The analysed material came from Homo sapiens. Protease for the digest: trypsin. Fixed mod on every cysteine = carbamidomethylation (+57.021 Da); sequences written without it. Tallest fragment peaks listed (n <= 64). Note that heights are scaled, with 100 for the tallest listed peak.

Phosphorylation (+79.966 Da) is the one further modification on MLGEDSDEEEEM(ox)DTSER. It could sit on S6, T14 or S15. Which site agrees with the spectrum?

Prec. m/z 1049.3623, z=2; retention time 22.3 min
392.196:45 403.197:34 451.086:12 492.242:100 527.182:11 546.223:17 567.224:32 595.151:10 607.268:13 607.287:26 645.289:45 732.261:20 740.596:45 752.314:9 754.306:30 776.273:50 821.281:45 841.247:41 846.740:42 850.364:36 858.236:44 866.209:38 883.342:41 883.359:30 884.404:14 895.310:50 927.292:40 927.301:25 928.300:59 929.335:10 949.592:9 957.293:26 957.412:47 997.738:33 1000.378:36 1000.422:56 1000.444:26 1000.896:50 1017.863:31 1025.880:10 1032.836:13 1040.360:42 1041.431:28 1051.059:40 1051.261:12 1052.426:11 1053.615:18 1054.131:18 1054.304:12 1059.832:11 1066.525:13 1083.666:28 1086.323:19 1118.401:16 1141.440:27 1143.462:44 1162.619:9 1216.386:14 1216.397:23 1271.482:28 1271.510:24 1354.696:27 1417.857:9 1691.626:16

Assigned site S6: MLGEDS(ph)DEEEEM(ox)DTSER. A modification at S6 accounts for y4 at 492.242, y6 at 754.306 and y7 at 883.342, whereas one at T14 does not. Modification at S6 explains y4 at 492.242, y6 at 754.306 and y7 at 883.342; modification at S15 does not.

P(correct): 99%
Labelled peaks: y4 at 492.242, b5 at 546.223, y5 at 607.268, y6 at 754.306, y7 at 883.342, y15²⁺ at 927.301, b8 at 957.293, parent-H3PO4²⁺ at 1000.378, parent-H2O²⁺ at 1040.360, y9 at 1141.440